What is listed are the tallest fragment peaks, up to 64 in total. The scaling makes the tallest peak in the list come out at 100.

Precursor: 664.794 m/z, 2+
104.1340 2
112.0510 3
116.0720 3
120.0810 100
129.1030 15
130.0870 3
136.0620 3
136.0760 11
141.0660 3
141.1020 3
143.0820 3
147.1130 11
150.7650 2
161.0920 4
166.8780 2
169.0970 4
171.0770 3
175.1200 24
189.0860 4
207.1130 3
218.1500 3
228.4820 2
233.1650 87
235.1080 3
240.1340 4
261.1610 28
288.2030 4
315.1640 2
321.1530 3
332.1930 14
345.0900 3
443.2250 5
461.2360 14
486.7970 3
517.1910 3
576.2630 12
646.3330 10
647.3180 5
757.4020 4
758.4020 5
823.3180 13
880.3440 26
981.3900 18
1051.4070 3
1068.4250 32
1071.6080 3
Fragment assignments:
- 147.11: y1 +K
- 218.15: y2 +A
- 332.19: y3 +N
- 461.24: y4 +E
- 576.26: y5 +D
- 823.32: y7 +C[+57.0215]S
- 880.34: y8 +G
- 981.39: y9 +T
- 1068.43: y10 +S
- 261.16: b2 +IF
- 129.10: y1-H2O
- 130.09: y1-NH3
- 315.16: y3-NH3
- 443.23: y4-H2O
- 1051.41: y10-NH3
- 233.17: a2
- 161.09: int. ST-CO
- 171.08: int. ST-H2O
- 189.09: int. ST
- 207.11: int. FS-CO
- 235.11: int. FS
- 120.08: imm F
Peptide call: IFSTGC[+57.0215]SDENAK, 0.99
Modified residues: carbamidomethylation on C6; Monoisotopic mass: 1327.5714 Da; Intensity explained: 78%; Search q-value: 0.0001; Taxon: Neurospora crassa; Observed mass: 1327.573 Da

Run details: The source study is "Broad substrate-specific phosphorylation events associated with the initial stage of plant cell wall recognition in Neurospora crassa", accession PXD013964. Sample organism: Neurospora crassa. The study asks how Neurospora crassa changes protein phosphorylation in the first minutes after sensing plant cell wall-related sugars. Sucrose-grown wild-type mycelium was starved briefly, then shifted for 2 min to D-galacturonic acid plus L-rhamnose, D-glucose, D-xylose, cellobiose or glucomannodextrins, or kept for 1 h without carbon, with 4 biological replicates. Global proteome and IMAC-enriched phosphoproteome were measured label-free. Sample conditions: strain: FGSC 2489; genotype: wild type; medium: Vogel's salts, pre-grown on 2% sucrose; treatment: cellobiose; dose: 0.5%; time: 2 minute. The peptides come from proteins digested with trypsin. Instrument for these spectra: Q Exactive.